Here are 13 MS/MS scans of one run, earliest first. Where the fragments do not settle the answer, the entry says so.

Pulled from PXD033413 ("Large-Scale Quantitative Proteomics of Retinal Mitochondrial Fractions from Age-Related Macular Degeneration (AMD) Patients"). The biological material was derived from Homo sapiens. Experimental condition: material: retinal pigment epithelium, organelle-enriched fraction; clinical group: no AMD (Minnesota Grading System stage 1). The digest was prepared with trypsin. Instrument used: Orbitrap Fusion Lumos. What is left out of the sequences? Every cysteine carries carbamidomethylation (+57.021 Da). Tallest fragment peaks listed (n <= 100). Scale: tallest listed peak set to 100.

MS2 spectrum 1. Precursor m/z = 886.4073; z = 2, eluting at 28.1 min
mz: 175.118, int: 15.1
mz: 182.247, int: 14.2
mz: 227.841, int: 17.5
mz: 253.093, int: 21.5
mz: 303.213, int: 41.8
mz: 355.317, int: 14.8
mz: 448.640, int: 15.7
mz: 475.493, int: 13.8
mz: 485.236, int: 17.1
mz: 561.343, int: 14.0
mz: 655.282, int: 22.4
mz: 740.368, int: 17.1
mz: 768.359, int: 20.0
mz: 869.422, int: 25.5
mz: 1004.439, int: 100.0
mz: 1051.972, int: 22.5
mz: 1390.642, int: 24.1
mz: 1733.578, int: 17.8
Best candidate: MIHDTGIPAECQSGQK - uncertain, 60%
Peak annotations: 655.282 b_6, 768.359 b_7, 1004.439 y_9, 1390.642 y_13

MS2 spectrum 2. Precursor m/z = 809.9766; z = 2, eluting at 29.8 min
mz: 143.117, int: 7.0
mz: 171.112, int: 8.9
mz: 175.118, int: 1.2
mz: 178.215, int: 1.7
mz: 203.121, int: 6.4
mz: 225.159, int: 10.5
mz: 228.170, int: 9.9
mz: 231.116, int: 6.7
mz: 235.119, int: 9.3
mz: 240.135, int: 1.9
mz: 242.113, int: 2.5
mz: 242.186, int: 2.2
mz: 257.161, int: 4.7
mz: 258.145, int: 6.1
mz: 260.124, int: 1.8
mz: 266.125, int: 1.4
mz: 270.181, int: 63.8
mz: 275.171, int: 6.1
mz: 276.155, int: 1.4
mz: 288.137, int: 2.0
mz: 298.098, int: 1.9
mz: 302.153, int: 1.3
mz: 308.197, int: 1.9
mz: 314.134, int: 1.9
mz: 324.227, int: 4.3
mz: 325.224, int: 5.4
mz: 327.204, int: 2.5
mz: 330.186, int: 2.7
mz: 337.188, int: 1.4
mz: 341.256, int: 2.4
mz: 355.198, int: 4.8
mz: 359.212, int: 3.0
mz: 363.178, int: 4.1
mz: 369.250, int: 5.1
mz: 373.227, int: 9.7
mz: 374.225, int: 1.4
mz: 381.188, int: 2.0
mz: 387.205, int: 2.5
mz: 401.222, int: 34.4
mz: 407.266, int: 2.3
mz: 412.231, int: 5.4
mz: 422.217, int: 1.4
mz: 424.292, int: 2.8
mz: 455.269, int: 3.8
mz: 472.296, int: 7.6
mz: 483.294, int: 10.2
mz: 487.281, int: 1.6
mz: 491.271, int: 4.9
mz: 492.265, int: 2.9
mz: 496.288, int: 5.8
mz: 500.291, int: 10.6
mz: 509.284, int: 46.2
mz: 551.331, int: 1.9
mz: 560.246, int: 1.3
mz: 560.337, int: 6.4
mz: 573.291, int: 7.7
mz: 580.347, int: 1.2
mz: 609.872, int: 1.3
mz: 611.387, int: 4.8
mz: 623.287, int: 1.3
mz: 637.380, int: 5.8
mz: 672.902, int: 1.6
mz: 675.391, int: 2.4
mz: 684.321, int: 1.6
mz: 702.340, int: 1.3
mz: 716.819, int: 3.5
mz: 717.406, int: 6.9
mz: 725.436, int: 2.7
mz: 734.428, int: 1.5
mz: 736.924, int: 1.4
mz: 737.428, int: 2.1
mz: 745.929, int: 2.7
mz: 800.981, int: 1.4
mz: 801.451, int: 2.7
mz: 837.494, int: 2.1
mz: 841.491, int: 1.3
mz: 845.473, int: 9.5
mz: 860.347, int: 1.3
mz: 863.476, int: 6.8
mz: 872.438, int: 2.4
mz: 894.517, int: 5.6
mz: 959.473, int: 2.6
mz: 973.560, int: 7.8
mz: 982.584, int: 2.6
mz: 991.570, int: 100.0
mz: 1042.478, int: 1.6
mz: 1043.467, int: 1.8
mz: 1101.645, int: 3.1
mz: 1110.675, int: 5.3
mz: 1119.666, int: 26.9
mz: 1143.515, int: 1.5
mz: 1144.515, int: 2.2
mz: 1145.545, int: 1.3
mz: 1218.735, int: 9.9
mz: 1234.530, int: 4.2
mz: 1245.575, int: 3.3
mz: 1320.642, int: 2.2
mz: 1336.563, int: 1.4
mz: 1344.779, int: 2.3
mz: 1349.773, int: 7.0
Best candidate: GLVMVKPGSIKPHQK - secure, 99%
Peak annotations: 143.117 a_2, 171.112 b_2, 203.121 VM-CO internal, 228.170 VK internal, 231.116 VM internal, 235.119 PH internal, 242.113 PGS internal, 242.186 a_3, 257.161 y_2-H2O, 258.145 y_2-NH3, 266.125 HQ internal, 270.181 b_3, 275.171 y_2, 325.224 VKP internal, 330.186 VMV internal, 355.198 PGSI internal, 359.212 MVK internal, 363.178 PHQ internal, 373.227 a_4, 401.222 b_4, 412.231 y_3, 472.296 a_5, 483.294 PGSIK internal, 487.281 y_9-H2O 2+, 491.271 y_4-H2O, 496.288 y_9 2+, 500.291 b_5, 509.284 y_4, 551.331 y_10-H2O 2+, 560.337 y_10 2+, 580.347 PGSIKP internal, 609.872 y_11 2+, 637.380 y_5, 672.902 b_13 2+, 675.391 y_12 2+, 725.436 b_7, 736.924 b_14 2+, 737.428 b_14 2+ 13C, 800.981 p-H2O 2+, 837.494 y_7, 894.517 y_8, 973.560 y_9-H2O, 982.584 b_10, 991.570 y_9, 1101.645 y_10-H2O, 1110.675 b_11, 1119.666 y_10, 1218.735 y_11, 1344.779 b_13, 1349.773 y_12

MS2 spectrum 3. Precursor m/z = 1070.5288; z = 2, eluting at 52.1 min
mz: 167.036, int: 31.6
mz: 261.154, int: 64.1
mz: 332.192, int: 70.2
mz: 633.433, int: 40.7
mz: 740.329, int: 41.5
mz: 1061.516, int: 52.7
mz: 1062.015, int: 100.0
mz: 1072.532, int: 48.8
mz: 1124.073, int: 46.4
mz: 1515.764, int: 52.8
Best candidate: EATSVHDLNDKLENEIANK - uncertain, 60%
Peak annotations: 261.154 y_2, 332.192 y_3, 740.329 b_7, 1061.516 p-H2O 2+, 1062.015 p-NH3 2+, 1515.764 y_13

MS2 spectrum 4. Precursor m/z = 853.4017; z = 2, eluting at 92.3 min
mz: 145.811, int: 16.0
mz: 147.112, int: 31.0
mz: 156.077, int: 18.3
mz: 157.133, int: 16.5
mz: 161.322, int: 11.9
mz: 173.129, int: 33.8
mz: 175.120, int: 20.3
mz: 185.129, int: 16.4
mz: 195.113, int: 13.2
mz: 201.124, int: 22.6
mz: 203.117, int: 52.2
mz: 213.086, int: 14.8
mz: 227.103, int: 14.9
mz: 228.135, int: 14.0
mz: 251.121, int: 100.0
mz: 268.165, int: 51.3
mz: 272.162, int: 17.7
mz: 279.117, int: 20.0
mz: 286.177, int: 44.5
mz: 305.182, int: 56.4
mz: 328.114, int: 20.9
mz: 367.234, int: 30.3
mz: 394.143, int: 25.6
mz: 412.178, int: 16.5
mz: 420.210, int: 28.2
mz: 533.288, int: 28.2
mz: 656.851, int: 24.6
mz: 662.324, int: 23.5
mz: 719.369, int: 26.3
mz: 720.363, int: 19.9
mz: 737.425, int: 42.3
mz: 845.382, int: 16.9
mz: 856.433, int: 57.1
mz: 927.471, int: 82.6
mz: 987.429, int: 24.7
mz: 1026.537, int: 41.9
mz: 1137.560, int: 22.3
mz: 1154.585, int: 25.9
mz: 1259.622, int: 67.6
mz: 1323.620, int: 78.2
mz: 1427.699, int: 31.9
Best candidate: FMDSAQVAHWLDGTK - secure, 99%
Peak annotations: 147.112 y_1, 228.135 QV internal, 251.121 a_2, 279.117 b_2, 305.182 y_3, 394.143 b_3, 420.210 y_4, 533.288 y_5, 719.369 y_6, 856.433 y_7, 927.471 y_8, 987.429 b_9, 1026.537 y_9, 1137.560 y_10-NH3, 1154.585 y_10, 1427.699 y_13

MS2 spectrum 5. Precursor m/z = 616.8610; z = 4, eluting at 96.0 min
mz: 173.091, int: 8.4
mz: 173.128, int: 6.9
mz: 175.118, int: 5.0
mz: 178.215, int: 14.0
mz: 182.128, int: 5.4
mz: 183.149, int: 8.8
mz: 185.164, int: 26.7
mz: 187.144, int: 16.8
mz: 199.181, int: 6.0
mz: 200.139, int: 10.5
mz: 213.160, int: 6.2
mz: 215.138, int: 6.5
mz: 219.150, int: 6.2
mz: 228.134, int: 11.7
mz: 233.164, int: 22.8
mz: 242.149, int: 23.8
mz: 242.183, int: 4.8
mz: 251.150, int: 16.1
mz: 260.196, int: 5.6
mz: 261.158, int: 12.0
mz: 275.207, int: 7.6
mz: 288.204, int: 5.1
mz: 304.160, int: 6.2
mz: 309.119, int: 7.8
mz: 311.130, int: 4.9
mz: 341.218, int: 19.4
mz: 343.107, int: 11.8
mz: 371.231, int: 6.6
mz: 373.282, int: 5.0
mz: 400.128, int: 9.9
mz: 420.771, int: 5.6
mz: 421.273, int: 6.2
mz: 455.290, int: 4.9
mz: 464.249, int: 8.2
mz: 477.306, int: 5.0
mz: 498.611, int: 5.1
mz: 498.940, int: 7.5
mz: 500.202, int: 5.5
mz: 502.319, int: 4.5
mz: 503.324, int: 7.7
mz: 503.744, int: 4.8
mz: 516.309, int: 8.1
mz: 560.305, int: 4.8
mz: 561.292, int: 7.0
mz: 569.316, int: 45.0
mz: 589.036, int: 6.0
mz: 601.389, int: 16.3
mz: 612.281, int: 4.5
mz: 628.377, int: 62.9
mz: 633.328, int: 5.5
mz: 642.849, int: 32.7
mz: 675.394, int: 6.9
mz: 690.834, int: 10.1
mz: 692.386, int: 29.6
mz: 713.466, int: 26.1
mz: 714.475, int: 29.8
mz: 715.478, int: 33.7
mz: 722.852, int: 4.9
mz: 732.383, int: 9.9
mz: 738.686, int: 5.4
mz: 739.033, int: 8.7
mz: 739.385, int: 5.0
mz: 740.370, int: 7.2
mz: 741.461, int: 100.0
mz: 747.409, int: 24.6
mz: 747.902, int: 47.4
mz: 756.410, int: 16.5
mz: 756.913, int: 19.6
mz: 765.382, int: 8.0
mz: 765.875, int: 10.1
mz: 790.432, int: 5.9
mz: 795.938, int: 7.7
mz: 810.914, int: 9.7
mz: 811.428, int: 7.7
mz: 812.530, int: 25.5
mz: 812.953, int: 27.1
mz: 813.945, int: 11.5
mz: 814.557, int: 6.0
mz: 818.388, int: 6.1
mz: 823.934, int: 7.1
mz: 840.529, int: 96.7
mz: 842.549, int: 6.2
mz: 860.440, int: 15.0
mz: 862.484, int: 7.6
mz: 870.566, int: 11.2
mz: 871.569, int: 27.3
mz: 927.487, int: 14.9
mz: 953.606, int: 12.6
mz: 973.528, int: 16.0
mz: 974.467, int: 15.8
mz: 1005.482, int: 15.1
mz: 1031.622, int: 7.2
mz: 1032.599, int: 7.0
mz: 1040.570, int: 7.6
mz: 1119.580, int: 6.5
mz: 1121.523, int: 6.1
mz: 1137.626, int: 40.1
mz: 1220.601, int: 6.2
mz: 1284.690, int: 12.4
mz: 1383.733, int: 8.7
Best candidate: RLLTSGIVIQVFPLHDSEALKK - secure, 99%
Peak annotations: 185.164 IV-CO internal, 187.144 LT-CO internal, 200.139 QV-CO internal, 213.160 IV internal, 215.138 LT internal, 228.134 QV internal, 242.149 IQ internal, 242.183 LK internal, 251.150 LH internal, 275.207 y_2, 341.218 VIQ internal, 371.231 b_7 2+, 420.771 b_8 2+, 464.249 y_8 2+, 477.306 b_9 2+, 560.305 y_10-H2O 2+, 569.316 y_10 2+, 628.377 b_6, 642.849 y_11 2+, 675.394 y_6, 692.386 y_12 2+, 713.466 a_7, 741.461 b_7, 747.409 y_13-H2O 2+, 747.902 y_13-NH3 2+, 756.410 y_13 2+, 756.913 y_13 2+ 13C, 790.432 y_7, 812.530 a_8, 812.953 y_14 2+, 840.529 b_8, 862.484 y_15 2+, 927.487 y_8, 953.606 b_9, 1040.570 y_9, 1137.626 y_10, 1284.690 y_11

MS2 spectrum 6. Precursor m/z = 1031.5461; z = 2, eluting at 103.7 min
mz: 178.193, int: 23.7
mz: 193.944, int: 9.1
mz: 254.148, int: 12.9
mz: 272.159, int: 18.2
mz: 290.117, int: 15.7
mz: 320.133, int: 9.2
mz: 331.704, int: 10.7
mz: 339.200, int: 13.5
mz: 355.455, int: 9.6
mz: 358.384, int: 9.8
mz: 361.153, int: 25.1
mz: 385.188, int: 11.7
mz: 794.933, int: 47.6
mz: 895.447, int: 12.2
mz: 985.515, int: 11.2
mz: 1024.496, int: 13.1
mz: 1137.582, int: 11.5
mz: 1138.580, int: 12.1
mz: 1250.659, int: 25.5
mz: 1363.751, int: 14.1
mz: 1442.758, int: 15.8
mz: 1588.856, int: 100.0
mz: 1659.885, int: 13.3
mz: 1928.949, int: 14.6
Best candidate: IASMAPGALLLEAQKEYEK - probable, 90%
Peak annotations: 254.148 b_3-H2O, 272.159 b_3, 290.117 ASM internal, 339.200 PGAL internal, 361.153 ASMA internal, 385.188 b_4-H2O, 794.933 y_14 2+, 895.447 y_7, 1024.496 y_8, 1137.582 y_9, 1138.580 y_9 13C, 1250.659 y_10, 1363.751 y_11, 1588.856 y_14, 1659.885 y_15

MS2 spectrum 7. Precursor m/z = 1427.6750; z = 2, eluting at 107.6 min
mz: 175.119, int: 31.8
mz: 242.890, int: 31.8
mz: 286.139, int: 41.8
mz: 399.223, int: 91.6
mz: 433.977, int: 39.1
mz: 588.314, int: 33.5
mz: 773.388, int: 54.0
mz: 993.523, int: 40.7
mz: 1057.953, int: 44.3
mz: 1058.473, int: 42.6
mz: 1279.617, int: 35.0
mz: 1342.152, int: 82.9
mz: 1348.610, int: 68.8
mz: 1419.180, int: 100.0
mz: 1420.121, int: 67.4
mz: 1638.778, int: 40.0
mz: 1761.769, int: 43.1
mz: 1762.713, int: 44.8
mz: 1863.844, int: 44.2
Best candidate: GDLIILDHDTGEQVMNSGWANGINER - probable, 90%
Peak annotations: 175.119 y_1, 286.139 b_3, 399.223 b_4, 588.314 y_5, 773.388 y_7, 1057.953 y_19 2+, 1279.617 b_12, 1348.610 y_12, 1419.180 p-NH3 2+, 1761.769 y_16

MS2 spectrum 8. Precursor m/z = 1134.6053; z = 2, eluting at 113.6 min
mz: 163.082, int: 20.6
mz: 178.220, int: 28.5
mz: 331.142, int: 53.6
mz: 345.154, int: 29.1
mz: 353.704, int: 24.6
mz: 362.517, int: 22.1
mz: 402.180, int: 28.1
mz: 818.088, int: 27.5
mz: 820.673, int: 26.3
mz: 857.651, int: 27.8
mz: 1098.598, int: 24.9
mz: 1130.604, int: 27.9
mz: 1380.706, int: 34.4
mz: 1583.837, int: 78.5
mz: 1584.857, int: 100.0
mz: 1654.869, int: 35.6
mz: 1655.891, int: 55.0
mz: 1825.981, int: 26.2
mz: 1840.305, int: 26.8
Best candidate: VCAIGIAPWGIVENKEDLVGK - uncertain, 60%
Peak annotations: 331.142 b_3, 402.180 CAIG internal, 1130.604 y_10, 1583.837 y_14, 1654.869 y_15

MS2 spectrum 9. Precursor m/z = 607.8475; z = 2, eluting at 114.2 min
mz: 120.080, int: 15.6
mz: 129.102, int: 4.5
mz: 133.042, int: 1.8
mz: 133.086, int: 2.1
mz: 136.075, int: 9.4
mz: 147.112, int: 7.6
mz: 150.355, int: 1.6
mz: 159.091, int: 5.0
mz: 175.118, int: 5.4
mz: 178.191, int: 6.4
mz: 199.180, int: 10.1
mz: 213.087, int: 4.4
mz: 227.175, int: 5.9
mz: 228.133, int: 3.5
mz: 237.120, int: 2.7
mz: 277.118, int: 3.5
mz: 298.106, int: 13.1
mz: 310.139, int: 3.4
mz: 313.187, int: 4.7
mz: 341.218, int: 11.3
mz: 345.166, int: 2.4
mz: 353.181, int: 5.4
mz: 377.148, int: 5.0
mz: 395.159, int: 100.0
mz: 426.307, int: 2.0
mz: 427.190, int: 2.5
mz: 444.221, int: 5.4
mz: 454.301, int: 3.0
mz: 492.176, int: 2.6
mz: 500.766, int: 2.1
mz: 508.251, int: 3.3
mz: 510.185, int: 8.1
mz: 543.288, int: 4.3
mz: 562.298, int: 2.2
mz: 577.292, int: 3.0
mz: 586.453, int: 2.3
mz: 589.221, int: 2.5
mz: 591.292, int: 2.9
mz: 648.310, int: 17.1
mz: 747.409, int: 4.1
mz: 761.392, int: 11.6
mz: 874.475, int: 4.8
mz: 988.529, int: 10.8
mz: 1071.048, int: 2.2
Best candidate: IINLLGFPGDR - secure, 99%
Peak annotations: 120.080 immonium F, 175.118 y_1, 199.180 a_2, 227.175 b_2, 341.218 b_3, 426.307 a_4, 427.190 y_4-NH3, 444.221 y_4, 454.301 b_4, 591.292 y_5, 648.310 y_6, 761.392 y_7, 874.475 y_8, 988.529 y_9

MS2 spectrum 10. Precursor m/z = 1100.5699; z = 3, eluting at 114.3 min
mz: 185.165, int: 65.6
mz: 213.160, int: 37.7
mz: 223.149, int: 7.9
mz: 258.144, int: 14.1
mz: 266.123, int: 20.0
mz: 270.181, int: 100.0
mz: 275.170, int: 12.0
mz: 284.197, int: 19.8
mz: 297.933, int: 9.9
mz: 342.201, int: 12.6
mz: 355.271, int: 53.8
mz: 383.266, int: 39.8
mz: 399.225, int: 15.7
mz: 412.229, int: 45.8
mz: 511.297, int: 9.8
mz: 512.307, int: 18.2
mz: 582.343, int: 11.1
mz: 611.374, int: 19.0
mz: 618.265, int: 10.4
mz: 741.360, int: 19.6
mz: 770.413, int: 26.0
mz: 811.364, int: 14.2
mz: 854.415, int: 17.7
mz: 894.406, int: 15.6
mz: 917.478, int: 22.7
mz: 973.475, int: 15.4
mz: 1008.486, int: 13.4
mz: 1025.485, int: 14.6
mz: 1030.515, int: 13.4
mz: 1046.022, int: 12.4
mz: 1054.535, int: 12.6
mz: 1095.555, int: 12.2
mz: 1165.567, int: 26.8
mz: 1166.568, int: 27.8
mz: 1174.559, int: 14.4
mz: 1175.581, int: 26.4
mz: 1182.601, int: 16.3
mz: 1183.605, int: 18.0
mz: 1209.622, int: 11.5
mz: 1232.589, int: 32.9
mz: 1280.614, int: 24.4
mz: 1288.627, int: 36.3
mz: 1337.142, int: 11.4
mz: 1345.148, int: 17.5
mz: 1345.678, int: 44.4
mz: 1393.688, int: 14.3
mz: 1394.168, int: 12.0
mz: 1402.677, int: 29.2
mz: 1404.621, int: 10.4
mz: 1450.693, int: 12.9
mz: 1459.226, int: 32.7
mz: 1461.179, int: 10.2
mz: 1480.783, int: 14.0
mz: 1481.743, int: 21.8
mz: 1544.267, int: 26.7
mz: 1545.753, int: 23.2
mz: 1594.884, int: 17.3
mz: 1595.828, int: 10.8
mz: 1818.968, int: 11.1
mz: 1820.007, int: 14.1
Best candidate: LVGILDILDEENRLPQPSDQHFTSAVHQK - secure, 99%
Peak annotations: 185.165 a_2, 213.160 b_2, 258.144 y_2-NH3, 266.123 QH internal, 270.181 b_3, 275.170 y_2, 284.197 GIL internal, 342.201 ILD internal, 355.271 a_4, 383.266 b_4, 399.225 GILD internal, 412.229 y_3, 511.297 y_4, 582.343 y_5, 611.374 b_6, 741.360 y_13 2+, 770.413 y_7, 917.478 y_8, 1054.535 y_9, 1165.567 y_10-NH3, 1166.568 y_10-NH3 13C, 1174.559 y_20 2+, 1182.601 y_10, 1183.605 b_21-NH3 2+, 1280.614 y_11-NH3, 1288.627 y_22 2+, 1345.148 y_23 2+, 1393.688 y_24-H2O 2+, 1394.168 y_24-NH3 2+, 1402.677 y_24 2+, 1450.693 y_25-NH3 2+, 1459.226 y_25 2+, 1480.783 b_13, 1544.267 y_27 2+, 1818.968 b_16

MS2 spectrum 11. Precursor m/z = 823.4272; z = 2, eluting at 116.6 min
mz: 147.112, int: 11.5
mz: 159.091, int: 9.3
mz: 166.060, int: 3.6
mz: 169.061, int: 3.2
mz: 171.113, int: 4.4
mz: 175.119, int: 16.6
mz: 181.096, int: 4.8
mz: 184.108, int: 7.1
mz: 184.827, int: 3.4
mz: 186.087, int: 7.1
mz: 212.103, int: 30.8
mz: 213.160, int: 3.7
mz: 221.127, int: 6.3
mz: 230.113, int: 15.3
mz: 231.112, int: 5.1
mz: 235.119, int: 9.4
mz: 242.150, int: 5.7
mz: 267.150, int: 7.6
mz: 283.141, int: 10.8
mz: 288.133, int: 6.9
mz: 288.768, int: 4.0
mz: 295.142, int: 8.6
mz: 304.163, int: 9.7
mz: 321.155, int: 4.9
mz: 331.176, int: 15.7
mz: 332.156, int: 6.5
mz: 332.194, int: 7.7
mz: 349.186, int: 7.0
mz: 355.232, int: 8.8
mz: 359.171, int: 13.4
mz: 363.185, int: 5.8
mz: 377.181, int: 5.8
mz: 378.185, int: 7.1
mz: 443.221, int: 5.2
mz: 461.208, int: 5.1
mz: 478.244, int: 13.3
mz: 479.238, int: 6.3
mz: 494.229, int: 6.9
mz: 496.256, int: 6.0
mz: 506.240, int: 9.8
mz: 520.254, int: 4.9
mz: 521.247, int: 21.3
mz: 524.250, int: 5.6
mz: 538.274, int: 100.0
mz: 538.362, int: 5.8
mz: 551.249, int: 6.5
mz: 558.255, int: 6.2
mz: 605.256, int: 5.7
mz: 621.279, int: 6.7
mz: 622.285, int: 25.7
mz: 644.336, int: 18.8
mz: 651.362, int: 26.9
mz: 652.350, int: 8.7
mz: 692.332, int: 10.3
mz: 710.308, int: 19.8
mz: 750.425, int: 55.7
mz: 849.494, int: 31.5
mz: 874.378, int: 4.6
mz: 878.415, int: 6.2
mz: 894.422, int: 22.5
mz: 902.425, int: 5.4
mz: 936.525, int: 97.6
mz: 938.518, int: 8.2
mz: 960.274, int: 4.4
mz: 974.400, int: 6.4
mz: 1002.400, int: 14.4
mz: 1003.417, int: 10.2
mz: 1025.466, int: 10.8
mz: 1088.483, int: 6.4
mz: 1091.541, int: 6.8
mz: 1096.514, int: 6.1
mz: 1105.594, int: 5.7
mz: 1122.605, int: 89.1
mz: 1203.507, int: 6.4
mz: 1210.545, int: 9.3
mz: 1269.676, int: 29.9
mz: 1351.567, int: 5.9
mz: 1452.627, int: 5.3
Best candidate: AGTFFWSVVIPHER - secure, 99%
Peak annotations: 159.091 immonium W, 175.119 y_1, 212.103 b_3-H2O, 213.160 VI internal, 230.113 b_3, 235.119 PH internal, 267.150 FF-CO internal, 295.142 FF internal, 304.163 y_2, 349.186 a_4, 359.171 b_4-H2O, 377.181 b_4, 496.256 a_5, 506.240 b_5-H2O, 520.254 FWSV internal, 521.247 y_4-NH3, 524.250 b_5, 538.274 y_4, 651.362 y_5, 750.425 y_6, 849.494 y_7, 878.415 b_8-H2O, 936.525 y_8, 1122.605 y_9, 1269.676 y_10

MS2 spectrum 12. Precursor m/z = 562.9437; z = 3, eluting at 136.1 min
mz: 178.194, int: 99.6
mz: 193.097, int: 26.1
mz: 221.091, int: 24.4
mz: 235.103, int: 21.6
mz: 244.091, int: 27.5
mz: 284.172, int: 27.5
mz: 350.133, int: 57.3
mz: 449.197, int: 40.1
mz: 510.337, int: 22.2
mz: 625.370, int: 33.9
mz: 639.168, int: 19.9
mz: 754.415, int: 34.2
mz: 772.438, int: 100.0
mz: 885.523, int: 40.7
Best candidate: YNEMTYIFDLLHK - probable, 90%
Peak annotations: 244.091 NE internal, 284.172 y_2, 510.337 y_4, 625.370 y_5, 754.415 y_6-H2O, 772.438 y_6, 885.523 y_7

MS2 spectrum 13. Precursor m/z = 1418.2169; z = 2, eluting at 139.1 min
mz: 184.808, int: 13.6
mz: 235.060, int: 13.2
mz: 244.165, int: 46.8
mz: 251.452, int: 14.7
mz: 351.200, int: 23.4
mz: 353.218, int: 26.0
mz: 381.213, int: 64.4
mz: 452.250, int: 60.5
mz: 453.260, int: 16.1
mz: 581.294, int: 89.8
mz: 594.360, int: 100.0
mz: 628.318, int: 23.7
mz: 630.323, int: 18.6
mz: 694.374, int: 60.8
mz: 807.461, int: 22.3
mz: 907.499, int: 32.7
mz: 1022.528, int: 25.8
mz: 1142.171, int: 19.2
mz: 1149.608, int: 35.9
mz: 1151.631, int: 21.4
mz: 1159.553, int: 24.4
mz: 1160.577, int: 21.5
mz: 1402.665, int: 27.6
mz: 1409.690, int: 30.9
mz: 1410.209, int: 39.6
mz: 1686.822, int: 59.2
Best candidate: [-17.0265]-QVAVAELLENVGQVNEHDGGAQPGPVPK - probable, 90%
Peak annotations: 244.165 y_2, 351.200 PGPV internal, 353.218 a_4, 381.213 b_4, 452.250 b_5, 581.294 b_6, 594.360 y_6, 694.374 b_7, 807.461 b_8, 907.499 y_10, 1022.528 y_11, 1149.608 b_11, 1402.665 y_14, 1409.690 p-NH3 2+, 1686.822 y_17